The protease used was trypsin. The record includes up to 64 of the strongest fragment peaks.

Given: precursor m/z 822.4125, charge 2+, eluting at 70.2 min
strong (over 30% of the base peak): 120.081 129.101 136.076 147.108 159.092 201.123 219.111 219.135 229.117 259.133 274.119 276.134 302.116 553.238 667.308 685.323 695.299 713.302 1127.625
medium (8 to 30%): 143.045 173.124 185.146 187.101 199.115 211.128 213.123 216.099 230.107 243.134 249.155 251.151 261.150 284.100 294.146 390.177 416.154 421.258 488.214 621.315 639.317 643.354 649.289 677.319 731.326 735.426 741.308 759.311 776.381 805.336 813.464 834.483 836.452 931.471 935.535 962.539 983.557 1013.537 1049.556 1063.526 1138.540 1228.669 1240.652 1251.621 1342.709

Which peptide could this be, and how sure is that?
1. DWNTGSGLGLHIVQF [99%]

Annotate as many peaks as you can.
ion	m/z
a2	274.119
b2	302.116
y11	1127.625
immonium F	120.081
immonium W	159.092
y2-H2O	276.134
y12	1228.669
b2-H2O	284.100
y5	643.354
y13	1342.709
b11	1138.540
b3	416.154
y9	983.557
y2	294.146
int. LGLH	421.258
y7	813.464
b12	1251.621

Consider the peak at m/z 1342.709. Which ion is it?
m/z: 1342.709 | Ion: y13 | Description: the last 13 residues (NTGSGLGLHIVQF), charge 1+

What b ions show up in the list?
b2, b3, b11 and b12.

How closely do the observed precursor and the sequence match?
Expected m/z 822.4125; deviation +0.1 ppm.